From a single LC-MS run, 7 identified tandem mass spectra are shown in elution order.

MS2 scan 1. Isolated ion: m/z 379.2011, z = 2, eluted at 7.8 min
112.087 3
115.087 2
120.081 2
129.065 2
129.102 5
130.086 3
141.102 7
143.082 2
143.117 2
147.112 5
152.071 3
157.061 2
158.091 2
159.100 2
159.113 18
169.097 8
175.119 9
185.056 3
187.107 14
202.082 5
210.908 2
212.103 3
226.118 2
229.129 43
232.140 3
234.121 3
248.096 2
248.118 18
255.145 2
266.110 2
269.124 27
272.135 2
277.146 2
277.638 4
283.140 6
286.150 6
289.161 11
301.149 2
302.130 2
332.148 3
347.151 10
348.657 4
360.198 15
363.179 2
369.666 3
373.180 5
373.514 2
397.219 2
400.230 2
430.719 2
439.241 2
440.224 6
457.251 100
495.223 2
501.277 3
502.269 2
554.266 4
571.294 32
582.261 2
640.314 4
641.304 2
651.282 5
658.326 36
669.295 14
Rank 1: VSNPAGGR
Assignment confidence: 0.99
Precursor neutral mass: 756.388 Da
Annotated peaks:
175.119,y1
232.140,y2
289.161,y3
360.198,y4
457.251,y5
229.129,y5^2
571.294,y6
286.150,y6^2
658.326,y7
187.107,b2
301.149,b3
158.091,y1-NH3
272.135,y3-NH3
440.224,y5-NH3
554.266,y6-NH3
277.638,y6-NH3^2
640.314,y7-H2O
641.304,y7-NH3
169.097,b2-H2O
283.140,b3-H2O
159.113,a2
129.065,internal AG
202.082,internal SN
212.103,internal NP
226.118,internal PAG
112.087,imm. R-NH3

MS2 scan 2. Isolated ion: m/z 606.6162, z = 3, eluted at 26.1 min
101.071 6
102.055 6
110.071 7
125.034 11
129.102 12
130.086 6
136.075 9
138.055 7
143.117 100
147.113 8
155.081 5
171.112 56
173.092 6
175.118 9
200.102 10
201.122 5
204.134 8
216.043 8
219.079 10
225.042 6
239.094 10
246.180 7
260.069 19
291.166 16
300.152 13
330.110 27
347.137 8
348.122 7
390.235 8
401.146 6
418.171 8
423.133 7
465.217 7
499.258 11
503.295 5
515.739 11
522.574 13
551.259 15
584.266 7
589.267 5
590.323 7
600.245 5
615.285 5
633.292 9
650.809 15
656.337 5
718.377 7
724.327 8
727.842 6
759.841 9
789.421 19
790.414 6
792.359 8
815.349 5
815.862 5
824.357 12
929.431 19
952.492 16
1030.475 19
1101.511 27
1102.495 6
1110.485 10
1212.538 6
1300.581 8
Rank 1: AVEAM(ox)AQATGSEHEVSGK
Assignment confidence: 0.99
Precursor neutral mass: 1816.827 Da
Annotated peaks:
147.113,y1
204.134,y2
291.166,y3
390.235,y4
656.337,y6
929.431,y9
465.217,y9^2
1030.475,y10
515.739,y10^2
1101.511,y11
551.259,y11^2
615.285,y12^2
650.809,y13^2
724.327,y14^2
759.841,y15^2
824.357,y16^2
171.112,b2
300.152,b3
589.267,b6
129.102,y1-H2O
130.086,y1-NH3
1212.538,y12-NH3
727.842,y15-CH4SO^2
815.349,y16-H2O^2
815.862,y16-NH3^2
143.117,a2
155.081,internal AT-H2O
173.092,internal AT
200.102,internal AQ
219.079,internal AM(ox)
330.110,internal EAM(ox)-H2O
347.137,internal M(ox)AQ
348.122,internal EAM(ox)
418.171,internal AM(ox)AQ
101.071,imm. Q
102.055,imm. E
110.071,imm. H

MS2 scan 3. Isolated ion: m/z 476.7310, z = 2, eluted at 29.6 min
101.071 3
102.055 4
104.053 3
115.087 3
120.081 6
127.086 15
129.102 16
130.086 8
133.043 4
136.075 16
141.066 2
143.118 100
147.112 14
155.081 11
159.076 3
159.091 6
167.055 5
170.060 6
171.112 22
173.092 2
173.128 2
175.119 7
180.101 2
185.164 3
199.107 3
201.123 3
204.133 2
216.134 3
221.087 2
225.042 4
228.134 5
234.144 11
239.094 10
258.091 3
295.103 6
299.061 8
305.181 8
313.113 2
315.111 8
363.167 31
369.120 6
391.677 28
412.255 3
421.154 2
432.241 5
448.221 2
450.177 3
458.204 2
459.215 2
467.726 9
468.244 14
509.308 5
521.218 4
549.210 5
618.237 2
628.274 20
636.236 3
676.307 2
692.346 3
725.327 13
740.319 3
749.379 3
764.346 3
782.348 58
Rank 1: GIGPC(cam)YASK
Assignment confidence: 0.99
Precursor neutral mass: 951.447 Da
Annotated peaks:
147.112,y1
234.144,y2
305.181,y3
468.244,y4
628.274,y5
725.327,y6
363.167,y6^2
782.348,y7
391.677,y7^2
448.221,y8^2
171.112,b2
228.134,b3
129.102,y1-H2O
130.086,y1-NH3
216.134,y2-H2O
143.118,a2
467.726,precursor-H2O^2
127.086,internal GP-CO
141.066,internal AS-H2O
155.081,internal GP
159.076,internal AS
258.091,internal PC(cam)
315.111,internal GPC(cam)
421.154,internal PC(cam)Y
133.043,imm. C(cam)
136.075,imm. Y

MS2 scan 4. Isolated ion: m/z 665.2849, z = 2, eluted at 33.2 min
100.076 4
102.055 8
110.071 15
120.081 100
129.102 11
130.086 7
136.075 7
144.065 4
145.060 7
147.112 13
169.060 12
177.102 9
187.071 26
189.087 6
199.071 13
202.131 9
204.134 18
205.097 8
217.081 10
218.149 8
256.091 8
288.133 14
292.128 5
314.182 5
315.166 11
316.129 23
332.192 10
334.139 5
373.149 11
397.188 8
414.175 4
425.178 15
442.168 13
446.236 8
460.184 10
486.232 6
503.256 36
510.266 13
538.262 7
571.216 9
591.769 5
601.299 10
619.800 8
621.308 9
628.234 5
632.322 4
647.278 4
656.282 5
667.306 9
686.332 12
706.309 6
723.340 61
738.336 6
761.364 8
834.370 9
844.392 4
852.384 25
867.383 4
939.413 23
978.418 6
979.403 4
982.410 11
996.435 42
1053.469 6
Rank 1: EGFGSEGYGNQGK
Assignment confidence: 0.90
Precursor neutral mass: 1328.555 Da
Annotated peaks:
147.112,y1
204.134,y2
332.192,y3
446.236,y4
503.256,y5
723.340,y7
852.384,y8
939.413,y9
996.435,y10
187.071,b2
334.139,b3
129.102,y1-H2O
130.086,y1-NH3
314.182,y3-H2O
315.166,y3-NH3
486.232,y5-NH3
706.309,y7-NH3
834.370,y8-H2O
978.418,y10-H2O
979.403,y10-NH3
169.060,b2-H2O
316.129,b3-H2O
373.149,b4-H2O
460.184,b5-H2O
102.055,a1
656.282,precursor-H2O^2
145.060,internal GS
177.102,internal GF-CO
189.087,internal SE-CO
199.071,internal SE-H2O
205.097,internal GF
217.081,internal SE
292.128,internal FGS
120.081,imm. F
136.075,imm. Y

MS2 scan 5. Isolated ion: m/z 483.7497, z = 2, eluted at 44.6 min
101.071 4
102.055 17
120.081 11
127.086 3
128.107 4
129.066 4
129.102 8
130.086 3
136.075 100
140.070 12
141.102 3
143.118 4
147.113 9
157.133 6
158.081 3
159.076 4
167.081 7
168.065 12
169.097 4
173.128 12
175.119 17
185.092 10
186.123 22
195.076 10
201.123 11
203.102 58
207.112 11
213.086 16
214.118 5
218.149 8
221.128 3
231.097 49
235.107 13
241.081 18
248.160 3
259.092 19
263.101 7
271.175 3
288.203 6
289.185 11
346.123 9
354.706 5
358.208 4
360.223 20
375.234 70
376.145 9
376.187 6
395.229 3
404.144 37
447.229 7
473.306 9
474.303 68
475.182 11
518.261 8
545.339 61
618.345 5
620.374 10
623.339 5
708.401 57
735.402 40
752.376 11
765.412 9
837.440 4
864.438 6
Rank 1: EEYAVSIR
Assignment confidence: 0.99
Precursor neutral mass: 965.485 Da
Annotated peaks:
175.119,y1
288.203,y2
375.234,y3
474.303,y4
545.339,y5
708.401,y6
354.706,y6^2
837.440,y7
259.092,b2
271.175,y2-NH3
358.208,y3-NH3
241.081,b2-H2O
404.144,b3-H2O
475.182,b4-H2O
102.055,a1
231.097,a2
173.128,internal SI-CO
201.123,internal SI
207.112,internal YA-CO
235.107,internal YA
136.075,imm. Y

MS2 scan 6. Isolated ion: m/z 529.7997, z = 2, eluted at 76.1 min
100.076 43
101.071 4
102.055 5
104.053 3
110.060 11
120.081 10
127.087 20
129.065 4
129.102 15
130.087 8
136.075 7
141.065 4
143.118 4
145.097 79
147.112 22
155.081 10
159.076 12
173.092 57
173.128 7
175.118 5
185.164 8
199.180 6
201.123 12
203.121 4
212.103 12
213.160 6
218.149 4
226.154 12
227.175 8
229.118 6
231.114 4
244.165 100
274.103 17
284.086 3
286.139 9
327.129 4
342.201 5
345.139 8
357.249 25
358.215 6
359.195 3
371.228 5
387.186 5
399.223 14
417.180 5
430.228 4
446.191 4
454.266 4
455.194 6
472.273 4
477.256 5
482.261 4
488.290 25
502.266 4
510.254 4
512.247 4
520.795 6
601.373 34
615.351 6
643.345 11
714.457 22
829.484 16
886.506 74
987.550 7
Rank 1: ATGDLLMLPK
Assignment confidence: 0.99
Precursor neutral mass: 1057.585 Da
Annotated peaks:
147.112,y1
244.165,y2
357.249,y3
488.290,y4
601.373,y5
714.457,y6
829.484,y7
886.506,y8
987.550,y9
173.092,b2
345.139,b4
129.102,y1-H2O
130.087,y1-NH3
226.154,y2-H2O
155.081,b2-H2O
212.103,b3-H2O
327.129,b4-H2O
145.097,a2
520.795,precursor-H2O^2
141.065,internal TG-H2O
159.076,internal TG
199.180,internal LL-CO
201.123,internal DL-CO
227.175,internal LL
229.118,internal DL
274.103,internal TGD
286.139,internal GDL
342.201,internal DLL
358.215,internal LLM
387.186,internal TGDL
399.223,internal GDLL
104.053,imm. M

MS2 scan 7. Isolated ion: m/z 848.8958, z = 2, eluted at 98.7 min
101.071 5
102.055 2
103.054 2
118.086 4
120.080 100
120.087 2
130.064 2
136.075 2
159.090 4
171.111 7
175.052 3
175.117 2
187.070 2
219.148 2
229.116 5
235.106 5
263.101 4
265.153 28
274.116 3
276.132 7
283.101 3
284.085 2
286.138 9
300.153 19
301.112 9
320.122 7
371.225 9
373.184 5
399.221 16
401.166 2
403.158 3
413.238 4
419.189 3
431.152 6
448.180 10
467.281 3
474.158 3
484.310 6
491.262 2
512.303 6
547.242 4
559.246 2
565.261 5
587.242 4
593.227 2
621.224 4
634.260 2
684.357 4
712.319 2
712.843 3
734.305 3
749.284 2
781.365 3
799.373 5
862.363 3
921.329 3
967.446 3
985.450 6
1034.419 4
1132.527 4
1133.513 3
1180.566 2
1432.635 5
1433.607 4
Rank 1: LGEVLGDDWFQGDFV
Assignment confidence: 0.99
Precursor neutral mass: 1695.777 Da
Annotated peaks:
118.086,y1
265.153,y2
565.261,y5
712.319,y6
171.111,b2
300.153,b3
399.221,b4
512.303,b5
684.357,b7
799.373,b8
985.450,b9
1132.527,b10
1432.635,b13
419.189,y4-H2O
547.242,y5-H2O
781.365,b8-H2O
967.446,b9-H2O
371.225,a4
484.310,a5
187.070,internal GE
229.116,internal EV
235.106,internal DF-CO
263.101,internal DF
276.132,internal FQ
286.138,internal GEV
301.112,internal QGD
320.122,internal GDF
401.166,internal LGDD
448.180,internal FQGD
474.158,internal GDDW
101.071,imm. Q
102.055,imm. E
120.080,imm. F
159.090,imm. W

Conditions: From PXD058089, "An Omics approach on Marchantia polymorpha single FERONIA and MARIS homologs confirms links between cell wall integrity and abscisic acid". Taxon: Marchantia polymorpha. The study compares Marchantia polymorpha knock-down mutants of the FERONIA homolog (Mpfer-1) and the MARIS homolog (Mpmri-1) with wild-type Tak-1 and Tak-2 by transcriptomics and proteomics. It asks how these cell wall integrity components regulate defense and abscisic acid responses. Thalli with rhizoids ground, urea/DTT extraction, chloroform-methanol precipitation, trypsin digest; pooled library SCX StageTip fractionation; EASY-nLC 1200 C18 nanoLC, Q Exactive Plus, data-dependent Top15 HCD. Sample details: run type: fraction series; material: thallus with rhizoids; pooled conditions: Tak-1, Tak-2, Mpfer-1, Mpmri-1; extract: strong cation exchange fractionation; fraction: SCX fraction 5. Cleavage enzyme: trypsin. Data were collected with HCD fragmentation on Q Exactive Plus.